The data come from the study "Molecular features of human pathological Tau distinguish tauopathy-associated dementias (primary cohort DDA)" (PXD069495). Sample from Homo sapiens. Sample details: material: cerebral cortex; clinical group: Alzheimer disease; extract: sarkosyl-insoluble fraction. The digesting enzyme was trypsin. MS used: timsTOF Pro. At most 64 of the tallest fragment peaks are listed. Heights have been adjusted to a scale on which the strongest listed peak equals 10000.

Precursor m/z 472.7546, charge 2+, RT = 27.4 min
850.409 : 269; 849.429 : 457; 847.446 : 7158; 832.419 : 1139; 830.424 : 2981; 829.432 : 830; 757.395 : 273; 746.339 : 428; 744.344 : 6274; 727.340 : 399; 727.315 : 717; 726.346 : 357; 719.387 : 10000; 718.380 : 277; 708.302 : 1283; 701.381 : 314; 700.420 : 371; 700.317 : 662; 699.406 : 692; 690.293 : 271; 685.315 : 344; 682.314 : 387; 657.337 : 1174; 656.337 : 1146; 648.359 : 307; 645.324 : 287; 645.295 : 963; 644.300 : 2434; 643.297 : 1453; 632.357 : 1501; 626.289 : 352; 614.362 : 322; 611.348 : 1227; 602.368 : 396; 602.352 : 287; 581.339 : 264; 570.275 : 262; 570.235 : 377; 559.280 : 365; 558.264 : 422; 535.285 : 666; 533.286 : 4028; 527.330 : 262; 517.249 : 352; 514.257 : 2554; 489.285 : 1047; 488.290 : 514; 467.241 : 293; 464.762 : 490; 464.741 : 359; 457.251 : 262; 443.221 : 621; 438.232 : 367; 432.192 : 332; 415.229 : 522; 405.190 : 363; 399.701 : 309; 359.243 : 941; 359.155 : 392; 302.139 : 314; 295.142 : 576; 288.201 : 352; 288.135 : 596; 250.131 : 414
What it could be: {"PQSVC(+71.04)ALR": "very strong"}
Calculated mass: 943.4909 Da | Share of listed intensity explained: 44% | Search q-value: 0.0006 | Precursor neutral mass: 943.495 Da | Order not fixed by the main ion series: L7-R8
Annotated peaks: y6 719.39 | y7 847.45 | y4 533.29 | y7-17 830.42 | y5 632.36 | y3 359.24 | y7-18 829.43 | b3-18 295.14 | y2 288.20 | internal-SVC(+71.04)A 432.19 | y6-18 701.38